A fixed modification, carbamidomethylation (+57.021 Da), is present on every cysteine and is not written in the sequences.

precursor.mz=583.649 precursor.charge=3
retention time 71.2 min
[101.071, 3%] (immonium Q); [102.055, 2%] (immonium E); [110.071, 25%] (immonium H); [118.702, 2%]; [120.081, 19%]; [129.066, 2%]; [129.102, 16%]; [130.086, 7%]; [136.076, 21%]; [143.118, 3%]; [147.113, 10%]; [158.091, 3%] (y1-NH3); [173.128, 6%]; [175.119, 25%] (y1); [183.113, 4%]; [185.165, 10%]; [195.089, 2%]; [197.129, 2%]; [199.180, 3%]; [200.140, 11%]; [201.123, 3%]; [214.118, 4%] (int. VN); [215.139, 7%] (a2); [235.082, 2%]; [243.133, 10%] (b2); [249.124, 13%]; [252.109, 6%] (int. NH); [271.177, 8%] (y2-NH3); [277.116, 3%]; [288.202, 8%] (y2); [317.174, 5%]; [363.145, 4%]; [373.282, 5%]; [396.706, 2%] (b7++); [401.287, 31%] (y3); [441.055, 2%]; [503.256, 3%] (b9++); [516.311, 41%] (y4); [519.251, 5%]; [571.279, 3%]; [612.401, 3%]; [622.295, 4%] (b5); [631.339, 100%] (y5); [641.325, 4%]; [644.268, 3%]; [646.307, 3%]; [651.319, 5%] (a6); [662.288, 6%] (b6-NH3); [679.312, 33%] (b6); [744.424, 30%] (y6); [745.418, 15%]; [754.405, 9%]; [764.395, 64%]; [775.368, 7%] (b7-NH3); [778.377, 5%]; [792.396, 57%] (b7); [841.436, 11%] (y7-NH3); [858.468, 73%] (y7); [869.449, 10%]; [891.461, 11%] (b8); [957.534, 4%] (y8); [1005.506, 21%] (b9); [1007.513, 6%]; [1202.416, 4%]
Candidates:
1. IENHQGLVNIDDIIR	near certain, 99%
Formula: C75H125N23O25
Explained intensity: 65%
Cleavages seen: 11 of 14
Neutral mass: 1747.925 Da
Order not fixed by the main ion series: I1-E2, N3-Q5

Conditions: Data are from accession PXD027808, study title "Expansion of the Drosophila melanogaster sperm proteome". Species sampled: Drosophila melanogaster. Conditions of this sample: strain: w1118; material: sperm from seminal vesicles; time: 7 days old; medium: cornmeal medium. The proteins had been digested by trypsin. Mass spectrometer used: Q Exactive.